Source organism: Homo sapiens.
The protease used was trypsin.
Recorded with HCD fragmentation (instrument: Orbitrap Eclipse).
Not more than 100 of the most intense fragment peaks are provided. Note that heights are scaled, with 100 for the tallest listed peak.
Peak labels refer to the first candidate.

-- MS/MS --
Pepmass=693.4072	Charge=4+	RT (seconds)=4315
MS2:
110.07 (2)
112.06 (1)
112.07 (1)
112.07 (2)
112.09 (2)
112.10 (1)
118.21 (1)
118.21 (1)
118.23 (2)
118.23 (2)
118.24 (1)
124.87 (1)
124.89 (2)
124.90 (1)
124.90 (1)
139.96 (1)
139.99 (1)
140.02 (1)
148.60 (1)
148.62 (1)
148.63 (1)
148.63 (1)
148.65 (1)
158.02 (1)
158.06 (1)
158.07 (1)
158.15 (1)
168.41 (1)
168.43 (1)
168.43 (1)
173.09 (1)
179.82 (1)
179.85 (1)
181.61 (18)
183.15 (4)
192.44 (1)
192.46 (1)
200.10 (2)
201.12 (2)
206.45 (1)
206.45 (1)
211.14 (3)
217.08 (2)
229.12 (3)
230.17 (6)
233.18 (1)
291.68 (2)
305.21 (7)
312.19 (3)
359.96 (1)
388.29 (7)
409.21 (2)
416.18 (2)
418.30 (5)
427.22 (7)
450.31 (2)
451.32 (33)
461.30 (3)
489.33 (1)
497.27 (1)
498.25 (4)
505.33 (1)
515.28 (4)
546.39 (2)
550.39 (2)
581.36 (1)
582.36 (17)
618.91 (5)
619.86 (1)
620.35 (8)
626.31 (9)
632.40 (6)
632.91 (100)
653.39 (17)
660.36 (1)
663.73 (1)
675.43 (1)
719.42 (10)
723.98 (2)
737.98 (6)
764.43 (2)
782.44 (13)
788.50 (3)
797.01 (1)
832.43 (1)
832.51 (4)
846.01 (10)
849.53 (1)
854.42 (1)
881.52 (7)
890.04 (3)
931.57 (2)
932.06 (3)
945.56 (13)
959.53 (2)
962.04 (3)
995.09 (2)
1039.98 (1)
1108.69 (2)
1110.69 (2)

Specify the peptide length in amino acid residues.
Peptide length = 17 residues.

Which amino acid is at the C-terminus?
Lysine, written K.

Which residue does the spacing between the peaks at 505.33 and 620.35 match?
Gap: 115.02 | Match: aspartate (D) | Residue mass: 115.03

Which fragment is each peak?
451.32 = y1 +K[TMTpro] | 582.36 = y2 +M | 291.68 = y2++ | 653.39 = y3 +A | 782.44 = y4 +E | 418.30 = b1 +[TMTpro]-L | 505.33 = b2 +S | 620.35 = b3 +D | 719.42 = b4 +V | 832.51 = b5 +L | 632.91 = b6++ +K[TMTpro] | 737.98 = b8++ +PL | 788.50 = b9++ +T | 846.01 = b10++ +D | 945.56 = b12++ +AQ | 995.09 = b13++ +V | 764.43 = y4-H2O | 183.15 = internal-PL-CO | 200.10 = internal-AQ | 201.12 = internal-VE-CO | 211.14 = internal-PL | 217.08 = internal-TD | 229.12 = internal-VE | 312.19 = internal-PLT | 416.18 = internal-TDAQ | 427.22 = internal-PLTD | 498.25 = internal-PLTDA | 546.39 = internal-LK[TMTpro] | 626.31 = internal-PLTDAQ | 305.21 = tag ion

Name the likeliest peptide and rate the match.
[TMTpro]-LSDVLK[TMTpro]PLTDAQVEAMK[TMTpro]
Assignment confidence: confident, 99%

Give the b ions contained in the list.
b1, b2, b3, b4, b5, b6, b8, b9, b10, b12 and b13.

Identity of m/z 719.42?
Peak at m/z 719.42, assigned b4: the first 4 residues (LSDV), charge 1+.